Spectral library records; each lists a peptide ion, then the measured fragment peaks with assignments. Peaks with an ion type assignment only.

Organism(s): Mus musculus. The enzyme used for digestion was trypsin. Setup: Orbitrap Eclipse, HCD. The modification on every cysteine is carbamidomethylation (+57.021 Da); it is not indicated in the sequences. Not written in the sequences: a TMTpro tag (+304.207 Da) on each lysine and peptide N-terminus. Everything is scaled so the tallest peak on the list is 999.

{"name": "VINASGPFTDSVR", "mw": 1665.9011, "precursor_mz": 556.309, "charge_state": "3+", "mz": [120.081, 155.082, 158.092, 175.119, 217.134, 228.135, 245.129, 305.215, 361.220, 376.288, 402.206, 404.283, 411.212, 476.247, 489.373, 517.367, 577.295, 603.415, 631.411, 674.452, 702.448, 706.353, 724.364, 771.469, 789.480, 804.390, 821.416, 828.491, 829.475, 846.501, 860.427, 861.411, 878.437, 947.459, 965.469, 1036.507], "intensity": [97, 91, 42, 129, 199, 60, 70, 99, 362, 204, 94, 999, 203, 197, 34, 742, 660, 64, 989, 63, 264, 79, 677, 40, 144, 41, 708, 73, 66, 180, 38, 37, 667, 43, 404, 96], "assignment": ["imm F", "GP internal", "y(1)-NH3", "y(1)", "PF-CO internal", "IN internal", "PF internal", "intact tag", "y(3)", "a(1)", "y(7)-H2O++", "b(1)", "y(7)++", "y(4)", "a(2)", "b(2)", "y(5)", "a(3)", "b(3)", "a(4)", "b(4)", "y(6)-H2O", "y(6)", "b(5)-H2O", "b(5)", "y(7)-NH3", "y(7)", "b(6)-H2O", "b(6)-NH3", "b(6)", "y(8)-H2O", "y(8)-NH3", "y(8)", "y(9)-H2O", "y(9)", "y(10)"]}
Certainty: very high, 99%